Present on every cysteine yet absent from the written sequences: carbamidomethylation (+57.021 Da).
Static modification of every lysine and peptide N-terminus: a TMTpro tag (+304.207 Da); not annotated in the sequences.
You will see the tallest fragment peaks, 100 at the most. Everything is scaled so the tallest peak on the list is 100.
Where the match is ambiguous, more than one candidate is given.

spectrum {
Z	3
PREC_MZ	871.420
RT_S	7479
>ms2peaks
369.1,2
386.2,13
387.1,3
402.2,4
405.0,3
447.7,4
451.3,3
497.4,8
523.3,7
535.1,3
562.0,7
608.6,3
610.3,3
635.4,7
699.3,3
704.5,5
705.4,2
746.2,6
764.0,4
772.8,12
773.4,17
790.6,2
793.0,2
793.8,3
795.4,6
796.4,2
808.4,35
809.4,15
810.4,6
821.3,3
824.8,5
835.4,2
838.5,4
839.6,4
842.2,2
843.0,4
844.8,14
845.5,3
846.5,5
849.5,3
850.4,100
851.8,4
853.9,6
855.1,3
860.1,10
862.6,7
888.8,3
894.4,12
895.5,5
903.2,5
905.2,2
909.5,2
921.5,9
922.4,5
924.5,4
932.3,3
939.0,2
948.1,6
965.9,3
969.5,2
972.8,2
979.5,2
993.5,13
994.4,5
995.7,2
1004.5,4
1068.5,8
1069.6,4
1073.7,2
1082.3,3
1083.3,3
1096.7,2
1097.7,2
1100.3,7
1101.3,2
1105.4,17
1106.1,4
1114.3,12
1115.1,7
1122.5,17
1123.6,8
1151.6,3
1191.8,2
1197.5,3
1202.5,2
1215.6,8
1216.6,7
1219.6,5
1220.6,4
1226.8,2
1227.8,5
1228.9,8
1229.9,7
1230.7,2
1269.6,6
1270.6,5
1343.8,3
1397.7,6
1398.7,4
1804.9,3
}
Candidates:
1. DNTCVVEFQFM[Oxidation]LPTSHPNR | 99%
Mods: oxidation on M11
Bonds covered: 14 of 18
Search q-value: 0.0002
Protein match: Acetyl-CoA carboxylase 1 (ACACA, Q13085)
Residues: 1173-1191
Organism: Homo sapiens
Measured neutral mass: 2611.238 Da
Order not shown by the fragments: D1-T3, P13-T14, P17-N18
Explained peaks:
386.2,y3
387.1,y3 M+1
497.4,b6++
523.3,y4
610.3,y5
635.4,b3
699.3,b9++
772.8,b10++
795.4,b4
796.4,b4 M+1
808.4,y7
809.4,y7 M+1
846.5,b11++
860.1,y14++
894.4,b5
895.5,b5 M+1
909.5,y15++
921.5,y8
922.4,y8 M+1
993.5,b6
994.4,b6 M+1
1068.5,y9
1069.6,y9 M+1
1114.3,b16++
1122.5,b7
1123.6,b7 M+1
1215.6,y10
1216.6,y10 M+1
1219.6,b18++
1269.6,b8
1270.6,b8 M+1
1343.8,y11
1397.7,b9
1398.7,b9 M+1
1804.9,b12

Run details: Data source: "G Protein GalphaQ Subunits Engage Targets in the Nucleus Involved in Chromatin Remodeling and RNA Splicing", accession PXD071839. Organism of origin: Homo sapiens. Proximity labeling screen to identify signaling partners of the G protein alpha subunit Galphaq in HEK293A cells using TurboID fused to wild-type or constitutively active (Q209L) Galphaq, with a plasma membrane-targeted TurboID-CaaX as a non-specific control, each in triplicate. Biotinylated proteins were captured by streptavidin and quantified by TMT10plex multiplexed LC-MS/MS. The sample: strain: HEK293A; material: cells; extract: streptavidin pulldown of biotinylated proteins; multiplexed conditions: Galphaq(Q209L)-TurboID, Galphaq(wild type)-TurboID, TurboID-CaaX control. The digest was prepared with trypsin. Fragmentation: CID; instrument: Orbitrap Fusion. Fragments were measured at unit resolution, so match them within 0.5 m/z.